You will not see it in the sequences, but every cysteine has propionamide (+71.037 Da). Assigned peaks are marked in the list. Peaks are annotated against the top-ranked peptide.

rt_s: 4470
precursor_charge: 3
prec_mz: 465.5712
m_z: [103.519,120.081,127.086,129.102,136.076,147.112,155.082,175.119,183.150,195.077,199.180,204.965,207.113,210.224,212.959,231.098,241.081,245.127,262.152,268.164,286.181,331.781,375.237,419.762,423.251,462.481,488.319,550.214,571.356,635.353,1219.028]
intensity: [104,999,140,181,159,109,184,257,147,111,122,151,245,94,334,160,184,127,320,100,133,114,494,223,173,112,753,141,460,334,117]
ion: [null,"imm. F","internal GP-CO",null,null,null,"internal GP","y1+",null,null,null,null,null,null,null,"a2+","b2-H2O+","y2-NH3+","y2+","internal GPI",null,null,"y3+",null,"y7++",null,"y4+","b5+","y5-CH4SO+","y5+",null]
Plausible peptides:
1. EESFGPIM(+15.99)IISR, probability 0.99
PTMs: oxidation on M8
Chemical formula: C61H99N15O20S
Calculated mass: 1393.6912 Da
Precursor error: +0.4 ppm
Intensity explained: 66%
Source protein: 10-formyltetrahydrofolate dehydrogenase (ALDH1L1, E1BMG9)
Species: Bos taurus
Measured neutral mass: 1393.692 Da
Order taken from the database: E1-G5, P6-I7

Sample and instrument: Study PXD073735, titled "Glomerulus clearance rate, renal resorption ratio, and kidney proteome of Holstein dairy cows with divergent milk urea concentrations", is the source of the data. The analysed material came from Bos taurus. Kidney cortex and medulla powder was lysed, separated by SDS-PAGE, and each lane cut into 10 slices for in-gel trypsin digestion. Peptides were run on EASY-nLC 1200 C18 nanoLC with a Q Exactive HF Orbitrap; slice data merged per animal. Recorded for this sample: strain: German Holstein; material: kidney cortex and medulla; medium: total mixed ration, 15% crude protein. The proteins were cleaved with trypsin. The experiment used Q Exactive HF as its mass spectrometer.